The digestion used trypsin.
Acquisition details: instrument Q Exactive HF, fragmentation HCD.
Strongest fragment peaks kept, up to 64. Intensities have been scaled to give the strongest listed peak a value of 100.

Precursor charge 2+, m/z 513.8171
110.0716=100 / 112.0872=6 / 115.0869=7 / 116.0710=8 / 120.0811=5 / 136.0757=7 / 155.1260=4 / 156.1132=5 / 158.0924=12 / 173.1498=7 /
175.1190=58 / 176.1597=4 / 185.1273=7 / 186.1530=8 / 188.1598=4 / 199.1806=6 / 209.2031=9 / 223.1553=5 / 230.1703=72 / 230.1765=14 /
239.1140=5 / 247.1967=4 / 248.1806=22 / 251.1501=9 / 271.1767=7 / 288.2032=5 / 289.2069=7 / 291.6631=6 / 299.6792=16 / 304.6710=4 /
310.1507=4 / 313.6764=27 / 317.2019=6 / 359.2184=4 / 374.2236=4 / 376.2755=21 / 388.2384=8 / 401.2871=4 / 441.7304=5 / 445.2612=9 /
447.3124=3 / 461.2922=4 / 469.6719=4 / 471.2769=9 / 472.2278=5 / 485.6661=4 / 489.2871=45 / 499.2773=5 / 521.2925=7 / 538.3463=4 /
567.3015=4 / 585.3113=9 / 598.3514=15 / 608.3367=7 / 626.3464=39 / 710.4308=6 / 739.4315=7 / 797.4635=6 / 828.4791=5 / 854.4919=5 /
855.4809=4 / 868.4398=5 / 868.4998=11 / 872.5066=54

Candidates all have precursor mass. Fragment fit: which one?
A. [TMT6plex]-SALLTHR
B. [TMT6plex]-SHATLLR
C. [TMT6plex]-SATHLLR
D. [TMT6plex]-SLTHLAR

The answer is C.

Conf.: very strong
Peak identities: 110.0716 -> imm H, 112.0872 -> imm R-NH3, 158.0924 -> y1-NH3, 175.1190 -> y1, 223.1553 -> internal-HL-CO, 230.1703 -> whole tag, 239.1140 -> internal-TH, 251.1501 -> internal-HL, 271.1767 -> y2-NH3, 288.2032 -> y2, 289.2069 -> a1, 304.6710 -> b4-H2O^2, 310.1507 -> internal-ATH, 313.6764 -> b4^2, 317.2019 -> b1, 388.2384 -> b2, 401.2871 -> y3, 461.2922 -> a3, 471.2769 -> b3-H2O, 489.2871 -> b3, 538.3463 -> y4, 598.3514 -> a4, 608.3367 -> b4-H2O, 626.3464 -> b4, 710.4308 -> y6, 739.4315 -> b5